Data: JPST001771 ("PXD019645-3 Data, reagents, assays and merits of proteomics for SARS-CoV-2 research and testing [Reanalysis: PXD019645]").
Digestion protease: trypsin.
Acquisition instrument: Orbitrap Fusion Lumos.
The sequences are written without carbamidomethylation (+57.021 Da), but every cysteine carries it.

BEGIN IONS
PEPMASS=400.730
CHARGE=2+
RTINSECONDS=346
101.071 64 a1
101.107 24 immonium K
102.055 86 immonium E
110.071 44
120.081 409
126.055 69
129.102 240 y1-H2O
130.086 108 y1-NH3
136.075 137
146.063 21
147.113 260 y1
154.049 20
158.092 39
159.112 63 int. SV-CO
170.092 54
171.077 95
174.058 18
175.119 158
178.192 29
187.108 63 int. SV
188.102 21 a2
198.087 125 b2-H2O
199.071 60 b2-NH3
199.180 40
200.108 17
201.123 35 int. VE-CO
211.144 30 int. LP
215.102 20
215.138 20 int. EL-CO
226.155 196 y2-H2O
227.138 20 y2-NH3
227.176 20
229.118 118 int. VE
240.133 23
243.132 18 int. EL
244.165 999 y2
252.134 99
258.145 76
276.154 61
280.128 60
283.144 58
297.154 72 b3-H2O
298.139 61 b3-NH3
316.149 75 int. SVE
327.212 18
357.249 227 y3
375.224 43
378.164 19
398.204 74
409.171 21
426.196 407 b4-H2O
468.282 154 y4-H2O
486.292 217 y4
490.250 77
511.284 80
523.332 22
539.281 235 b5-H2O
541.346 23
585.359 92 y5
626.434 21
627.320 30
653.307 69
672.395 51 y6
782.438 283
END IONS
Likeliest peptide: QSVELPK (confidence 0.99)
Elemental formula: C35H61N9O12; Share of listed intensity explained: 64%; Backbone bonds with an ion: 6 of 6; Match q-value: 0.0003